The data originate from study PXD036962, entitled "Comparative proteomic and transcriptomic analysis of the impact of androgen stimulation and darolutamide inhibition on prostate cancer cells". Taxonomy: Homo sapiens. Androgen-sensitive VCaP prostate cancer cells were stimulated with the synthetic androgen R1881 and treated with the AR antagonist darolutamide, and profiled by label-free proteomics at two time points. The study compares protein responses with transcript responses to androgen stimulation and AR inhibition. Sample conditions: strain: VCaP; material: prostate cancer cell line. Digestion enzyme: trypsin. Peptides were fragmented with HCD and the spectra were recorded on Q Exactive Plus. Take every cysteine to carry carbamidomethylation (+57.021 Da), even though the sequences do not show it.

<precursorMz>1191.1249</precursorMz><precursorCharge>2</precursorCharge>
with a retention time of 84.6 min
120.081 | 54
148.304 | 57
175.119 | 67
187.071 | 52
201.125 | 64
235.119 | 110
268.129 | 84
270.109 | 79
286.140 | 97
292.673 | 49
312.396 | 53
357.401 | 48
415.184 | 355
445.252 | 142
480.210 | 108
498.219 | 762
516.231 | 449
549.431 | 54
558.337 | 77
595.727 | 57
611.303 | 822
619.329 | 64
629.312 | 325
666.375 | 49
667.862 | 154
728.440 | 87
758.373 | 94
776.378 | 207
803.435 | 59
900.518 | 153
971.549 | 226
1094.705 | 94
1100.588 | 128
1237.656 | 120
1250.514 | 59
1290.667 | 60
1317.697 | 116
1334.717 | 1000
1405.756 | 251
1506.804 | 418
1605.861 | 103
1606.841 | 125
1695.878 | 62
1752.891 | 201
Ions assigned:
175.12  y1
445.25  y4
558.34  y5
728.44  y7
900.52  y9
971.55  y10
1100.59  y11
1237.66  y12
619.33  y12++
1334.72  y13
667.86  y13++
1405.76  y14
1506.80  y15
1605.86  y16
803.44  y16++
286.14  b3
415.18  b4
516.23  b5
629.31  b6
776.38  b7
1317.70  y13-NH3
268.13  b3-H2O
498.22  b5-H2O
611.30  b6-H2O
758.37  b7-H2O
201.13  a2
187.07  int(GE)
235.12  int(PH)
120.08  immonium F
Best hit: (fo)-ISGETIFVTAPHEATAGIIGVNR 90%
Elemental formula: C105H169N29O34
Bond coverage: 16 of 22
Species: Homo sapiens
Measured neutral mass: 2380.235 Da
Order not shown by the fragments: I1-G3, T15-A16, G17-I18, G20-N22